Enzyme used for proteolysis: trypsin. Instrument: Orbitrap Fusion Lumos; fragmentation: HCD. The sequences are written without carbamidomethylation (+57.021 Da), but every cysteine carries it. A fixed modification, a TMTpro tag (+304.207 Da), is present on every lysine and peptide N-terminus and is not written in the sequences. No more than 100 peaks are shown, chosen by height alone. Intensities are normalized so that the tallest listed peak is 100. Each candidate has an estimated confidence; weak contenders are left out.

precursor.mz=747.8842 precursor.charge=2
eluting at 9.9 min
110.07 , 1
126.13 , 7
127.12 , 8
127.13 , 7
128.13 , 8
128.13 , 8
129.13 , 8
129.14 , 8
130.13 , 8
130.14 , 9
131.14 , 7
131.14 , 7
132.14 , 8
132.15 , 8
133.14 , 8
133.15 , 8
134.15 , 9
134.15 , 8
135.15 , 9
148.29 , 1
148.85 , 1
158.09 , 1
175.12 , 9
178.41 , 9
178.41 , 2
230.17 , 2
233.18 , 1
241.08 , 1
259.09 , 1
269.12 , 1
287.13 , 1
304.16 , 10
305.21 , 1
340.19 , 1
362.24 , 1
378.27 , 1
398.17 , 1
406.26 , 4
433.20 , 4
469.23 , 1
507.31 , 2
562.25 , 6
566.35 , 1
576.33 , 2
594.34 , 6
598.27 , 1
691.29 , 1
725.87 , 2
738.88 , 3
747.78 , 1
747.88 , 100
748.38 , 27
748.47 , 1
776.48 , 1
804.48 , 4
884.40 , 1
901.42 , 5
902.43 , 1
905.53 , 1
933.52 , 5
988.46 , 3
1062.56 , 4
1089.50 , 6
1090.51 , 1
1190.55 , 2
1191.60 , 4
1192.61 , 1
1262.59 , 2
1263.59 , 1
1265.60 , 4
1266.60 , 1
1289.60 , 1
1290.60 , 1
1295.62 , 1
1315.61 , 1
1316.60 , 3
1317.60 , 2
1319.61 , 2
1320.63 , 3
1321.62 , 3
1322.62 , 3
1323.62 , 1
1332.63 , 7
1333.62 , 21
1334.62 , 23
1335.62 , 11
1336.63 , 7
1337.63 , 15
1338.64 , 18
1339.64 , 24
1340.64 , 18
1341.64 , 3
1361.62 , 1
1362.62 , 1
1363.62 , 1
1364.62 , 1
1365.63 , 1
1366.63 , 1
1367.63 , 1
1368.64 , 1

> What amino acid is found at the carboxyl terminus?
R, arginine.

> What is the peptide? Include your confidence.
TTSPLEEEER (prob. 99%)

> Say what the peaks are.
reporter 126.13 | reporter 127.12 | reporter 127.13 | reporter 128.13 | reporter 128.13 | reporter 129.13 | reporter 129.14 | reporter 130.13 | reporter 130.14 | reporter 131.14 | reporter 131.14 | reporter 132.14 | reporter 132.15 | reporter 133.14 | reporter 133.15 | reporter 134.15 | reporter 134.15 | reporter 135.15 | y1-NH3 158.09 | y1 175.12 | y2-NH3 287.13 | y2 304.16 | cleaved tag 305.21 | internal PLE 340.19 | a1 378.27 | b1 406.26 | y3 433.20 | internal PLEE 469.23 | b2 507.31 | y4 562.25 | a3 566.35 | b3-H2O 576.33 | b3 594.34 | internal PLEEE 598.27 | y5 691.29 | precursor-H2O^2+ 738.88 | precursor^2+ 747.88 | precursor^2+ isotope 748.38 | a5 776.48 | b5 804.48 | y7-NH3 884.40 | y7 901.42 | y7 isotope 902.43 | a6 905.53 | b6 933.52 | y8 988.46 | b7 1062.56 | y9 1089.50 | y9 isotope 1090.51 | b8 1191.60 | b8 isotope 1192.61

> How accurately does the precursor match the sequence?
The calculated m/z comes out at 747.8840, for an error of +0.3 ppm.

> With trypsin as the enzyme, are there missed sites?
None were missed.

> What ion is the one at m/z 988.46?
What appears at m/z 988.46 is y8, namely the last 8 residues (SPLEEEER), charge 1+.

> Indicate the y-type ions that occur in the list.
y1, y2, y3, y4, y5, y7, y8 and y9.